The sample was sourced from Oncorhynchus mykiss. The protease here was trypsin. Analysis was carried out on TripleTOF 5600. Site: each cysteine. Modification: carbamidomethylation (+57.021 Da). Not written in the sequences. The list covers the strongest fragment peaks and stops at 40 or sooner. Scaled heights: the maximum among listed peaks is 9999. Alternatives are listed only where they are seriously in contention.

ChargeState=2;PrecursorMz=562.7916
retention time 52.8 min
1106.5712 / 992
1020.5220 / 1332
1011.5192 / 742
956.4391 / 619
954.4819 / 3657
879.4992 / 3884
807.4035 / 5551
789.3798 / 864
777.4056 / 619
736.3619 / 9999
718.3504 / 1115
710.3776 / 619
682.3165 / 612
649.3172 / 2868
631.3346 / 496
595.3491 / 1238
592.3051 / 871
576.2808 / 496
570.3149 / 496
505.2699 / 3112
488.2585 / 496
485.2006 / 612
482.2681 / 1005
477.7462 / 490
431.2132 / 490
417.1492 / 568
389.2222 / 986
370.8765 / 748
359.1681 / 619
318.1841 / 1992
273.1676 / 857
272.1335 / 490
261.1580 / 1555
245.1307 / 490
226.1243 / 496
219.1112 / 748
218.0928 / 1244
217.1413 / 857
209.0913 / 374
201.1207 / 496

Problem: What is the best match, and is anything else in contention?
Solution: GIFASGSPFNK
Assignment confidence: very high, 99%
Alternative assignments: nothing close

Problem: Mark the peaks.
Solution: 736.3619 [y7], 807.4035 [y8], 954.4819 [y9], 505.2699 [y4], 318.1841 [b3], 261.1580 [y2], 718.3504 [y7-H2O], 389.2222 [b4], 592.3051 [y5], 789.3798 [y8-H2O], 488.2585 [y4-NH3], 631.3346 [y6-H2O], 245.1307 [internal PF], 477.7462 [y9(2+)]

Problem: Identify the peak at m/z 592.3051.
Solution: At m/z 592.3051: y5, corresponding to the last 5 residues (SPFNK), charge 1+.

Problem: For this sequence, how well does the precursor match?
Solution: The computed m/z is 562.7904; the error is therefore +2.2 ppm.

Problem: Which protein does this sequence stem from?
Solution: Malic enzyme (me3, A0A8C7USI2), residues 473 to 483; the same sequence is also encoded elsewhere (other genes: 1).